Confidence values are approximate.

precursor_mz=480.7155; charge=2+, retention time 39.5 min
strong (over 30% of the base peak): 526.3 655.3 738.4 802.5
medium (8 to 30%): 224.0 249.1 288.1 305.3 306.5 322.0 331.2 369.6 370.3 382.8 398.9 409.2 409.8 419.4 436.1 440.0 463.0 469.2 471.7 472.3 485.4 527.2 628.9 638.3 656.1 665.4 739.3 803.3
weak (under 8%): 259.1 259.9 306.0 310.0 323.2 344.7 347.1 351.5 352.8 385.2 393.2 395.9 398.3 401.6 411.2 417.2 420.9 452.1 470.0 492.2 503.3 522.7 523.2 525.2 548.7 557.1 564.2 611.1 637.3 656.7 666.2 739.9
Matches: {"GTM[+15.9949]EGFFR": "99%"}
Modifications: oxidation on M3
Molecular formula: C42H61N11O13S
Theoretical neutral mass: 959.4171 Da
Precursor mass error: -0.7 ppm
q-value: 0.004
Order not fixed by the main ion series: G1-T2, F7-R8
Marked peaks: [(526.3, "y4"), (655.3, "y5"), (802.5, "y6"), (656.1, "y5 isotope"), (288.1, "b3-H2O"), (803.3, "y6 isotope"), (322.0, "y2"), (471.7, "precursor-H2O++"), (527.2, "y4 isotope"), (469.2, "y3"), (305.3, "y2-NH3"), (638.3, "y5-NH3"), (637.3, "y5-H2O"), (417.2, "b4-H2O"), (492.2, "b5")]

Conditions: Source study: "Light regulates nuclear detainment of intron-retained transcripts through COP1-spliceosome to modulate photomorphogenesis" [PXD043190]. Origin (species): Arabidopsis thaliana. The sample: genotype: DCS6 overexpression (YFP tag); treatment: immunoprecipitation bait DCS6 (YFP tag). The protease here was trypsin. Data were collected with HCD fragmentation on Orbitrap Fusion. MS2 resolution: low (0.5 m/z tolerance).